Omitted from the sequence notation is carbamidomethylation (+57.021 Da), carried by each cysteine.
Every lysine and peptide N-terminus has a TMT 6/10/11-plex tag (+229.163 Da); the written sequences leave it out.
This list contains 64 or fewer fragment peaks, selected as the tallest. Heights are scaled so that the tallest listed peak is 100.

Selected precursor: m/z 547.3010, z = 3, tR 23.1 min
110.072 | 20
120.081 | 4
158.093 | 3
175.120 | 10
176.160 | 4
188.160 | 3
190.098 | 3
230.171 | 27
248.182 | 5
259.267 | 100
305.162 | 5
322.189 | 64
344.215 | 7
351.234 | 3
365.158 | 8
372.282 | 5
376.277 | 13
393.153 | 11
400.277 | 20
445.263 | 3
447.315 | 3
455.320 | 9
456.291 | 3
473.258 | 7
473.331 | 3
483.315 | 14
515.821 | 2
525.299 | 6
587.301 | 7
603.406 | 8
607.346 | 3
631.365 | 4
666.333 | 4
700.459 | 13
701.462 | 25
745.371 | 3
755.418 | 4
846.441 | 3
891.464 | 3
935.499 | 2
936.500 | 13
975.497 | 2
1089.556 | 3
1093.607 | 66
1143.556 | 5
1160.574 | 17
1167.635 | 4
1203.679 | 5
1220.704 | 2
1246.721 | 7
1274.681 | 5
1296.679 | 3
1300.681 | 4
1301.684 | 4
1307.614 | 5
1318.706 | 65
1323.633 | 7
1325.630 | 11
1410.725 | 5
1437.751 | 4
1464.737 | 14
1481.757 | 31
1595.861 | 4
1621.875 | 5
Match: NENTGTKDFR, 0.99
Calculated monoisotopic mass: 1638.8731 Da
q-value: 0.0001
From protein: Uracil phosphoribosyltransferase (upp, P39149)
Taxon: Bacillus subtilis
Precursor neutral mass: 1638.881 Da
Residues the ladder does not order: T4-G5, T6-K7
Marked peaks: 1318.706 -> b8, 322.189 -> y2, 230.171 -> cleaved tag, 175.120 -> y1, 473.258 -> b2, 344.215 -> b1, 587.301 -> b3, 1203.679 -> b7, 305.162 -> y2-NH3, 1301.684 -> b8-NH3, 120.081 -> imm(F), 631.365 -> GTKD internal, 1167.635 -> y8, 158.093 -> y1-NH3, 445.263 -> a2, 745.371 -> b5, 1296.679 -> y9

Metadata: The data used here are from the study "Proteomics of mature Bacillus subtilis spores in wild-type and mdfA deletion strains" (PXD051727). The material is from Bacillus subtilis PY79. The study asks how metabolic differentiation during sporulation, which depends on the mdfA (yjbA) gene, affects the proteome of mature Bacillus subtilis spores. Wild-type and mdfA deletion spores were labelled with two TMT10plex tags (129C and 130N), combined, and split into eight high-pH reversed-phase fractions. Experimental condition: strain: PY79; material: mature spores; extract: high pH reversed-phase peptide fraction; fraction: 3. Proteolysis was carried out with trypsin. MS/MS acquired on Orbitrap Fusion.